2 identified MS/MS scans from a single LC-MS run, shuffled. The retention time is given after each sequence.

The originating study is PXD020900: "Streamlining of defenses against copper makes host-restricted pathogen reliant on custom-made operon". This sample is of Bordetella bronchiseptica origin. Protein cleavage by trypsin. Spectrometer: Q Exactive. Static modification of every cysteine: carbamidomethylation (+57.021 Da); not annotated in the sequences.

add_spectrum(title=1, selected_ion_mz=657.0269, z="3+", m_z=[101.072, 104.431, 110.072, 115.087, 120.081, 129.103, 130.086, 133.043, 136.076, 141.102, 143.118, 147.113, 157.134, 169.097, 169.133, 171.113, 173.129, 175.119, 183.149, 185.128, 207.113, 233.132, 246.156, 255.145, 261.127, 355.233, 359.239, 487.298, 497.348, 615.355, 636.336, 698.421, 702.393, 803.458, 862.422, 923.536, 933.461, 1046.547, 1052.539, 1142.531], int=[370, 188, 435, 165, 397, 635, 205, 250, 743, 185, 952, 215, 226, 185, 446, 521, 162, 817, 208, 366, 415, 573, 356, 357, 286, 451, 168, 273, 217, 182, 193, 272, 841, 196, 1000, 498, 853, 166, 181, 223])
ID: KVAVVGSGPAGLACSQQLAR
Posterior probability: 99%
Fragment ions: immonium Q = 101.07; immonium C(cam) = 133.04; b3-H2O^2+ = 141.10; y1 = 175.12; y2 = 246.16; y3 = 359.24; y4 = 487.30; b5 = 497.35; y5 = 615.36; y12^2+ = 636.34; b8 = 698.42; y6 = 702.39; y7 = 862.42; b11 = 923.54; y8 = 933.46; y9 = 1046.55
Eluted at 116.6 min

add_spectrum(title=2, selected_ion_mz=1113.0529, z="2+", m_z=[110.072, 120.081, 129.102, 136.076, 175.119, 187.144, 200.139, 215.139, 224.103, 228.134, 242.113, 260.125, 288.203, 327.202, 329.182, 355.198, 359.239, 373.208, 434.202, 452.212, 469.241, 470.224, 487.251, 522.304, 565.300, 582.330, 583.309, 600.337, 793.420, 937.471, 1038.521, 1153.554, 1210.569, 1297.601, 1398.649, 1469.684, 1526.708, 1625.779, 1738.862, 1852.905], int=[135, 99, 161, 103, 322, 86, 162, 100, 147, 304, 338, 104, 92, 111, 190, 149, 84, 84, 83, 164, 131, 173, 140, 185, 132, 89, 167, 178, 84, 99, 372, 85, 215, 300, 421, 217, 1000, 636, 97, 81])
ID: GTTLNIVGATSGDTGSAAEYALR
Posterior probability: 99%
Fragment ions: immonium Y = 136.08; y1 = 175.12; internal-TL-CO = 187.14; internal-LN-CO = 200.14; internal-TL = 215.14; internal-LN = 228.13; b3-H2O = 242.11; b3 = 260.13; y2 = 288.20; internal-NIV = 327.20; internal-TLN = 329.18; b4-H2O = 355.20; y3 = 359.24; b4 = 373.21; b5-H2O = 469.24; b5-NH3 = 470.22; b5 = 487.25; y4 = 522.30; b6-H2O = 582.33; b6-NH3 = 583.31; b6 = 600.34; y7 = 793.42; y9 = 937.47; y10 = 1038.52; y11 = 1153.55; y12 = 1210.57; y13 = 1297.60; y14 = 1398.65; y15 = 1469.68; y16 = 1526.71; y17 = 1625.78; y18 = 1738.86; y19 = 1852.91
Eluted at 185.0 min